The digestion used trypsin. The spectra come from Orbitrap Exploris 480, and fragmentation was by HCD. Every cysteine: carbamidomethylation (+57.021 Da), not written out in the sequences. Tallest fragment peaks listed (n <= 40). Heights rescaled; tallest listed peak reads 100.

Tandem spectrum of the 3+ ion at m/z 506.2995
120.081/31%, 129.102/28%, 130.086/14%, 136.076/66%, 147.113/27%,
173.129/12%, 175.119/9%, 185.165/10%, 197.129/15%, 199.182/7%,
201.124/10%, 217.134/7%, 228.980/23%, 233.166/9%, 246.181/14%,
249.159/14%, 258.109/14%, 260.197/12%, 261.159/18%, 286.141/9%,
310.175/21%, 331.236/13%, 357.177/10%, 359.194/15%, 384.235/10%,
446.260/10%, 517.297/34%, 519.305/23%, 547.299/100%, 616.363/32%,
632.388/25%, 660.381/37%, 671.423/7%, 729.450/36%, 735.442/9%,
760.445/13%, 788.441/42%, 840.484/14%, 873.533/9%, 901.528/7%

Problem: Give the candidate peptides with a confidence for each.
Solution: RLGGYLQLVADALK
Probability correct: 99%

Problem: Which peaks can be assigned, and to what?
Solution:
147.113 y1
260.197 y2
331.236 y3
446.260 y4
517.297 y5
616.363 y6
729.450 y7
384.235 b4
547.299 b5
660.381 b6
788.441 b7
901.528 b8
129.102 y1-H2O
130.086 y1-NH3
840.484 y8-NH3
519.305 a5
632.388 a6
760.445 a7
873.533 a8
258.109 internal-ADA
286.141 internal-VAD
357.177 internal-VADA
136.076 imm. Y